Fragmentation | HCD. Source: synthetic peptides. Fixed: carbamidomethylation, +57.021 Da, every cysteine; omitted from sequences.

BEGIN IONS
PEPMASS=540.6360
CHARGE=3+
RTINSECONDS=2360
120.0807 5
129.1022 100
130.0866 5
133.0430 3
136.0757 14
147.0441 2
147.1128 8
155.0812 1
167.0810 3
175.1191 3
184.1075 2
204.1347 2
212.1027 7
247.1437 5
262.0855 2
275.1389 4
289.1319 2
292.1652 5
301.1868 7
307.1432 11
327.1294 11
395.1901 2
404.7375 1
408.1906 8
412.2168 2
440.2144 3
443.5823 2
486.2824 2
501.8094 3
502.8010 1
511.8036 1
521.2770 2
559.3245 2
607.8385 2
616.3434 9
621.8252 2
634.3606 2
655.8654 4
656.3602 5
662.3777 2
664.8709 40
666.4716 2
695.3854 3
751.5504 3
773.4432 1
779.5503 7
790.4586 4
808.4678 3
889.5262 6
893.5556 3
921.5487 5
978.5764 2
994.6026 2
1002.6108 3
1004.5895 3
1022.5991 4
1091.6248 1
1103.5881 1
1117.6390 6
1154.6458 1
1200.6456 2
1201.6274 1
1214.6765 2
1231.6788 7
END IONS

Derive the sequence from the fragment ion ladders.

Taking the precursor at m/z 540.6360 with its charge of 3+, we get a neutral mass of 1618.886 Da.

y ions in order from the C-terminus, measured from water plus a proton (19.018):
y1 147.1128: +128.0950 = K
y2 307.1432: +160.0304 = C(+57.02)
y3 408.1906: +101.0474 = T
y4 521.2770: +113.0864 = L/I
y5 634.3606: +113.0836 = L/I
y6 790.4586: +156.0980 = R
y7 889.5262: +99.0676 = V
y8 1002.6108: +113.0846 = L/I
y9 1117.6390: +115.0282 = D
y10 1231.6788: +114.0398 = N
Spacing between the final y ion and MH+: 388.21 = an unread stretch

That gives (388.21 Da)NDLVRLLTCK; these steps do not settle the rest. L is written for L/I.

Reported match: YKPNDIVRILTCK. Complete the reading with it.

The gap of 388.21 is YKP, calculated 388.211.
Calculated mass 1618.886 Da; observed 1618.886 Da.

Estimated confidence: 99%
Peak labels: 129.1022 is y(1)-H2O | 130.0866 is y(1)-NH3 | 133.0430 is imm(C(cam)) | 136.0757 is imm(Y) | 147.1128 is y(1) | 184.1075 is internal PN-CO | 212.1027 is internal PN | 262.0855 is internal TC | 275.1389 is b(2)-NH3 | 289.1319 is y(2)-H2O | 292.1652 is b(2) | 307.1432 is y(2) | 327.1294 is internal PND | 408.1906 is y(3) | 440.2144 is internal PNDI | 443.5823 is y(11)³⁺ | 486.2824 is y(12)³⁺ | 501.8094 is y(8)²⁺ | 521.2770 is y(4) | 559.3245 is y(9)²⁺ | 616.3434 is y(10)²⁺ | 634.3606 is y(5) | 655.8654 is y(11)-H2O²⁺ | 656.3602 is y(11)-NH3²⁺ | 664.8709 is y(11)²⁺ | 695.3854 is internal PNDIVR | 790.4586 is y(6) | 889.5262 is y(7) | 1002.6108 is y(8) | 1117.6390 is y(9) | 1231.6788 is y(10)